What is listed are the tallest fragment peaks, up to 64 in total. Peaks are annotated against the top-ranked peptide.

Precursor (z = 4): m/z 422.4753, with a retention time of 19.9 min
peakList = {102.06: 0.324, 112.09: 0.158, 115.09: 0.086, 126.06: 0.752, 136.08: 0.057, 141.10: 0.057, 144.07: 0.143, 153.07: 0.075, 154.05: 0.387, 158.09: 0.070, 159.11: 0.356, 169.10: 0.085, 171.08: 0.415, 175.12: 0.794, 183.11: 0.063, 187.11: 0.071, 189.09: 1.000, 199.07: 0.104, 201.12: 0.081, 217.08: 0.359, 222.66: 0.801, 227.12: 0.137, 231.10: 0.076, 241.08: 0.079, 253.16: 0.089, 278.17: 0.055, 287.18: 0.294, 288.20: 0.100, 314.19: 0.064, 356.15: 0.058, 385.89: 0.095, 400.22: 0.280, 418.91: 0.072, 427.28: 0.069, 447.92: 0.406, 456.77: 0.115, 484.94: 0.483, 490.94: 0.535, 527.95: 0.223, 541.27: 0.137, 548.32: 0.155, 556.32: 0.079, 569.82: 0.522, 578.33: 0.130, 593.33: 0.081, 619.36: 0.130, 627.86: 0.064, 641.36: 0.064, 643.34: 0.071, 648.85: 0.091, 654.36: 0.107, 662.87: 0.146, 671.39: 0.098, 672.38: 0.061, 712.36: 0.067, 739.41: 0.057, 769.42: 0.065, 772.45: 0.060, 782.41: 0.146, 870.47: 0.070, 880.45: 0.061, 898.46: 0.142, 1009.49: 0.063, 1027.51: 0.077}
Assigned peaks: y1+ = 175.12, y3++ = 222.66, y4++ = 287.18, y6++ = 400.22, y7++ = 456.77, y9++ = 578.33, y9+++ = 385.89, y10++ = 627.86, y10+++ = 418.91, y11++ = 671.39, y11+++ = 447.92, y12+++ = 490.94, b2+ = 217.08, y1-NH3+ = 158.09, y2-NH3+ = 314.19, y3-NH3+ = 427.28, y4-NH3+ = 556.32, y4-H2O++ = 278.17, y6-NH3+ = 782.41, y9-NH3++ = 569.82, y10-NH3++ = 619.36, y11-NH3++ = 662.87, b2-H2O+ = 199.07, a2+ = 189.09, int SV-CO = 159.11, int SV-H2O = 169.10, int SV = 187.11, int PEE = 356.15, imm. E = 102.06, imm. R-NH3 = 112.09
Peptide: SEESVSRLPEEIRR
Chance of being right: 99%
Calculated mass: 1685.8697 Da
Error: +1.4 ppm
Matched intensity: 61%
From protein: Cytoskeleton-associated protein 4 (CKAP4, Q07065)
Protein positions: 359-372
Protein's organism: Homo sapiens
Precursor neutral mass: 1685.872 Da
Stretches of unproven order: S1-E2, S6-R7, P9-E10, I12-R13

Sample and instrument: Taxonomy: Homo sapiens. Conditions of this sample: material: primary fibroblasts; treatment: untreated control; extract: nuclear protein fraction; method: LC-MS/MS Q Exactive, data-dependent, label-free. Proteolysis was carried out with trypsin. MS/MS fragmentation: HCD.